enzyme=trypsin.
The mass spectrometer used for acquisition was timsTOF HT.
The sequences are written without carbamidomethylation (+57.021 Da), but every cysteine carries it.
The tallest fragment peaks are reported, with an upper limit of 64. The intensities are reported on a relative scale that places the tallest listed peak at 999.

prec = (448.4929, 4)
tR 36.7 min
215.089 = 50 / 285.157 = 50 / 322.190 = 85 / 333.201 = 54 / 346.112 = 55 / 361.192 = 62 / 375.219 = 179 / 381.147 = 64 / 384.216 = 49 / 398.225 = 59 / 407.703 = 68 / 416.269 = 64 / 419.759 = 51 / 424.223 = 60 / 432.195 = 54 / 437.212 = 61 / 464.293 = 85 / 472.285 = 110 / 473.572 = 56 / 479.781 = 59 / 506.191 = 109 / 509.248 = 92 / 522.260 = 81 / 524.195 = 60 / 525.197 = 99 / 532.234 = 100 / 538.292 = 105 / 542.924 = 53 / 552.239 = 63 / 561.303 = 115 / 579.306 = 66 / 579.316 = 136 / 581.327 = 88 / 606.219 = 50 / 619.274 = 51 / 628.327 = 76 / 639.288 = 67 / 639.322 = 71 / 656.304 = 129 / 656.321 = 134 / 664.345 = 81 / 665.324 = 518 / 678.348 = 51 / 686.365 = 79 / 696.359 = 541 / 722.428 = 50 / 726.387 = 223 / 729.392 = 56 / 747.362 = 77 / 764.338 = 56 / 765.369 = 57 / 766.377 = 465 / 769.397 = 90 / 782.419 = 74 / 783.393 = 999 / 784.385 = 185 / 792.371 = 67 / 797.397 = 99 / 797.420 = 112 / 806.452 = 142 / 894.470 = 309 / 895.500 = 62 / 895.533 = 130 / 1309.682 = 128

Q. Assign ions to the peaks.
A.
y4: 464.293
int. KNEH: 509.248
y5-H2O: 561.303
y5: 579.316
b11^2: 664.345
y6: 726.387
b13^2: 766.377
b6: 769.397
y7: 797.420
y8: 894.470
b11-H2O: 1309.682

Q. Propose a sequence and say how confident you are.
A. IKNEHFKPAFDFGLK, fairly high, 90%

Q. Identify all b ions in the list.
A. b6, b11 and b13.

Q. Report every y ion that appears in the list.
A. y4, y5, y6, y7 and y8.

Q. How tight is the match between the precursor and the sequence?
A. Calc. m/z 448.4952, error -5.0 ppm.

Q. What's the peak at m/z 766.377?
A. It is b13^2 at m/z 766.377: the first 13 residues (IKNEHFKPAFDFG), charge 2+.